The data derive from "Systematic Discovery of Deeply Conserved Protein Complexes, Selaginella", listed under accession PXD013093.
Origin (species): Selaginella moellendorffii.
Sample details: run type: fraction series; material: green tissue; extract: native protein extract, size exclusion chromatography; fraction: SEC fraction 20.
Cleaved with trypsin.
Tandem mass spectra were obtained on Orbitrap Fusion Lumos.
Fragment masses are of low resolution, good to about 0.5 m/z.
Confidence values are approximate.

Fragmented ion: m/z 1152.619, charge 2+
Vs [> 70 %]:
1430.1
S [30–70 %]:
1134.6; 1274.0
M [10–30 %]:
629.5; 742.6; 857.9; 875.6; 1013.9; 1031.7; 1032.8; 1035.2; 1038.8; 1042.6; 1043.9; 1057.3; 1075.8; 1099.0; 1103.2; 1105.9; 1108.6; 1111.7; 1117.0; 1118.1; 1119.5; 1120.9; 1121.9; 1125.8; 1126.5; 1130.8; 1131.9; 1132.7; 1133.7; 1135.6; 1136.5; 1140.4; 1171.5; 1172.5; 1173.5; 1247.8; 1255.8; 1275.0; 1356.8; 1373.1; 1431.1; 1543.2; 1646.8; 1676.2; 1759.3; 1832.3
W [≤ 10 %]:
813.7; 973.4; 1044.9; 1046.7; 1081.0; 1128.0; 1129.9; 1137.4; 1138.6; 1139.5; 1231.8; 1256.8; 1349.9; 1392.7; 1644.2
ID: FDAVLDTIGVETTEALGVNVLK, probability 98%
Modified residues: none
Formula: C103H170N24O35
Theoretical neutral mass: 2303.2260 Da
Bonds covered: 11 of 21
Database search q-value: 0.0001
Neutral mass: 2303.223 Da
Residues the ladder does not order: F1-L5, E11-T12, T13-E14, G17-V18, N19-K22
Annotated peaks: y6 = 629.5, y7 = 742.6, y8 = 813.7, b8 = 875.6, b10-H2O = 1013.9, b10 = 1031.7, b10 13C = 1032.8, y10 = 1043.9, y10 13C = 1044.9, y12 = 1274.0, y12 13C = 1275.0, y13 = 1373.1, y14 = 1430.1, y14 13C = 1431.1, y15 = 1543.2, y16 = 1644.2, b16 = 1676.2, y17 = 1759.3, b18 = 1832.3